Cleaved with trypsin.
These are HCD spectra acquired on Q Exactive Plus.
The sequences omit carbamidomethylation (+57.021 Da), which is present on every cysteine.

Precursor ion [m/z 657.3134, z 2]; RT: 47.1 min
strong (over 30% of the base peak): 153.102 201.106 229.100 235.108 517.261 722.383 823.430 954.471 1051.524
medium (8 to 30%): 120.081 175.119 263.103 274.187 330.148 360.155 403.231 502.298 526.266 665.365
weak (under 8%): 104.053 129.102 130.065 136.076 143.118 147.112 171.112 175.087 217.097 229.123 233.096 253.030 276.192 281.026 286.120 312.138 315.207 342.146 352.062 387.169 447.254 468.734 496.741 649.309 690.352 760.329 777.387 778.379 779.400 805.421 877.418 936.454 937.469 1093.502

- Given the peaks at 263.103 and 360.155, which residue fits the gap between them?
  Difference 97.052, in line with proline (P) (residue mass 97.053).

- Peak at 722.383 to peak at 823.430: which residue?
  It works out to 101.047, which fits threonine (T) (residue mass 101.048).

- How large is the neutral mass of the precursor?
  1312.612 Da, i.e. (m/z − 1.00728) × 2.

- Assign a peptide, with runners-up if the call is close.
  DFPMTGYVEVR
Estimated probability: 0.99

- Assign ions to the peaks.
  175.12 = y1+ +R; 274.19 = y2+ +V; 403.23 = y3+ +E; 502.30 = y4+ +V; 665.37 = y5+ +Y; 722.38 = y6+ +G; 823.43 = y7+ +T; 954.47 = y8+ +M; 1051.52 = y9+ +P; 526.27 = y9++; 263.10 = b2+ +DF; 360.16 = b3+ +P; 805.42 = y7-H2O+; 936.45 = y8-H2O+; 468.73 = y8-H2O++; 517.26 = y9-H2O++; 342.15 = b3-H2O+; 235.11 = a2+; 201.11 = internal-PM-CO; 229.10 = internal-PM; 233.10 = internal-MT; 312.14 = internal-PMT-H2O; 330.15 = internal-PMT; 387.17 = internal-PMTG; 104.05 = immonium M; 120.08 = immonium F; 136.08 = immonium Y

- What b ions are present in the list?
  b2 and b3.

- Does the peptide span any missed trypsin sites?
  There are none.

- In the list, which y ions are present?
  y1, y2, y3, y4, y5, y6, y7, y8 and y9.